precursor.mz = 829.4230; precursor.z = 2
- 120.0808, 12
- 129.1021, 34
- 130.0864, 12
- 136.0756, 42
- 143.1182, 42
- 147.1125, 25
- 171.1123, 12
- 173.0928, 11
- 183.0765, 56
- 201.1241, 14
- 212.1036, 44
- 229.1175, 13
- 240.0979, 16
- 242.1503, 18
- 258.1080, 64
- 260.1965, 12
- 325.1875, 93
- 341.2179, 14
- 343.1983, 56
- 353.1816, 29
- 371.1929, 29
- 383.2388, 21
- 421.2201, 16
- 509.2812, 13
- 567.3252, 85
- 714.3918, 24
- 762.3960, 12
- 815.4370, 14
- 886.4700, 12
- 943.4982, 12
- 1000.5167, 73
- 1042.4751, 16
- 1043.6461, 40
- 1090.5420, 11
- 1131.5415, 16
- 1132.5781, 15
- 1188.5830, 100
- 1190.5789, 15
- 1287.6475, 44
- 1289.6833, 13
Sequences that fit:
#1 EAGIVGMGGATFPSHVK (very strong)
Formula: C73H116N20O22S | Explained intensity: 69% | Bonds covered: 11 of 16 | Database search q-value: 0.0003 | Precursor neutral mass: 1656.831 Da | Order not shown by the fragments: E1-G3, V5-M7, H15-V16
Annotation:
| m/z | ion |
|---|---|
| 1188.58 | b13 |
| 567.33 | y5 |
| 1000.52 | y10 |
| 258.11 | b3 |
| 343.20 | a4 |
| 183.08 | b2-H2O |
| 1287.65 | y13 |
| 143.12 | int GI-CO |
| 129.10 | y1-H2O |
| 371.19 | b4 |
| 353.18 | b4-H2O |
| 147.11 | y1 |
| 714.39 | y6 |
| 383.24 | y3 |
| 242.15 | int AGI |
| 421.22 | int PSHV |
| 240.10 | b3-H2O |
| 815.44 | y7 |
| 341.22 | int AGIV |
| 120.08 | imm(F) |
| 943.50 | y9 |
| 886.47 | y8 |
| 130.09 | y1-NH3 |
| 171.11 | int GI |
| 173.09 | a2 |

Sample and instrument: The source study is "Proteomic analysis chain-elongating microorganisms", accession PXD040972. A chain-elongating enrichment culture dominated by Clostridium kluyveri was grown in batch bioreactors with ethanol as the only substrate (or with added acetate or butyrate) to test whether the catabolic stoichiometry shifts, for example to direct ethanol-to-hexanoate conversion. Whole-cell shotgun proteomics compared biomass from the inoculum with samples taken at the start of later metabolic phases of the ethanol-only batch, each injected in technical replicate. For digestion, trypsin was used. Tandem mass spectra were obtained on Q Exactive by means of HCD fragmentation.